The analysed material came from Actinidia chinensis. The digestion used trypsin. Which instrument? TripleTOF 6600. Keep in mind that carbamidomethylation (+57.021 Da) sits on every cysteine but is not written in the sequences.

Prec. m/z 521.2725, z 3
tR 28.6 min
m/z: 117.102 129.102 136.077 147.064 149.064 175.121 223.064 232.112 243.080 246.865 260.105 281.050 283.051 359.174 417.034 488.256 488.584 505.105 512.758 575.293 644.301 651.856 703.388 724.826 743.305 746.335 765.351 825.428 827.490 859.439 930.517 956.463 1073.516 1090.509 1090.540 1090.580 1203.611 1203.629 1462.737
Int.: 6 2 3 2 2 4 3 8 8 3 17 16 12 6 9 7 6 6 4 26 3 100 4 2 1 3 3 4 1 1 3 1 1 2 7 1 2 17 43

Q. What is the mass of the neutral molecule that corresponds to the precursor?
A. First m/z − 1.00728, then × 3: 1560.796 Da.

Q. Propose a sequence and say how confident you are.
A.
1) VCVLCNLKPATMR, 99%

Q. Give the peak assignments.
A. 651.856 is y11²⁺ | 1462.737 is y12 | 575.293 is y5 | 260.105 is b2 | 1203.629 is y10 | 232.112 is a2 | 1090.540 is y9 | 359.174 is b3 | 703.388 is y6 | 175.121 is y1 | 930.517 is y8 | 746.335 is b6 | 1073.516 is y9-NH3

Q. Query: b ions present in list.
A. b2, b3 and b6.

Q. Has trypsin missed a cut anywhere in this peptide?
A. It has none.